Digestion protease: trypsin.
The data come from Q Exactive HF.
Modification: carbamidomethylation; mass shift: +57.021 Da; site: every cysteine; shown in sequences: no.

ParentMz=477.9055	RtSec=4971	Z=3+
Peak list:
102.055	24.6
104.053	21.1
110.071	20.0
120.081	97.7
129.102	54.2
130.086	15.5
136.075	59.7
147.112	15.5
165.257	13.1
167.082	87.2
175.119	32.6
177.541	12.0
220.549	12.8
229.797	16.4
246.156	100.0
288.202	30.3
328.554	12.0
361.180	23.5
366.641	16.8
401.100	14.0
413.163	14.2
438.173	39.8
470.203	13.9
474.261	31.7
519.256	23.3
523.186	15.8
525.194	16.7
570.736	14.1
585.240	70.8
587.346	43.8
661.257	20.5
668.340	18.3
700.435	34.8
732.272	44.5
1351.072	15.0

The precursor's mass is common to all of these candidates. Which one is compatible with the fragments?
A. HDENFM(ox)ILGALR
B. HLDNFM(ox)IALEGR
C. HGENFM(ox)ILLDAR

C

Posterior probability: 0.99
Interpreted peaks: 102.06 [imm(E)], 104.05 [imm(M)], 110.07 [imm(H)], 120.08 [imm(F)], 175.12 [y1], 246.16 [y2], 361.18 [y3], 366.64 [b6++], 438.17 [b4], 474.26 [y4], 585.24 [b5], 587.35 [y5], 700.44 [y6], 732.27 [b6]